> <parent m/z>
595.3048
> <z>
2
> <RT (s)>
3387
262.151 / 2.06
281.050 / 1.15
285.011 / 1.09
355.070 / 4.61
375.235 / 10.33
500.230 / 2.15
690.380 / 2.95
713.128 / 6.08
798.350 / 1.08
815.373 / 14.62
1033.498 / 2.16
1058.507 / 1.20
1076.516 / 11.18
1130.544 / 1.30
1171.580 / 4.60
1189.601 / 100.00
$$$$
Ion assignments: {"375.235": "y3", "500.230": "b4", "690.380": "y6", "798.350": "b7-NH3", "815.373": "b7", "1033.498": "y9", "1058.507": "b9", "1189.601": "precursor"}
Candidates, best first: {"RPMDSLDSRL": "90%"}
Modified residues: none
Elemental formula: C48H84N16O17S
Theoretical neutral mass: 1188.5921 Da
Matched intensity: 81%
Cleavages seen: 4 of 9
Source protein: Signal transducer and activator of transcription 5A (STAT5A, P42229)
Residues: 770-779
Observed mass: 1188.595 Da
Stretches of unproven order: P2-D4, S5-D7, S8-R9

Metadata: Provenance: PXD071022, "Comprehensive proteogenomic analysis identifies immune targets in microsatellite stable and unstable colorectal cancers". In terms of species, the sample is from Homo sapiens. Sample conditions: material: primary tumor tissue (colon); clinical group: colorectal adenocarcinoma; extract: HLA class I peptides (W6/32 immunoprecipitation). The peptides were measured without protease digestion. Mass spectrometer used: Orbitrap Ascend.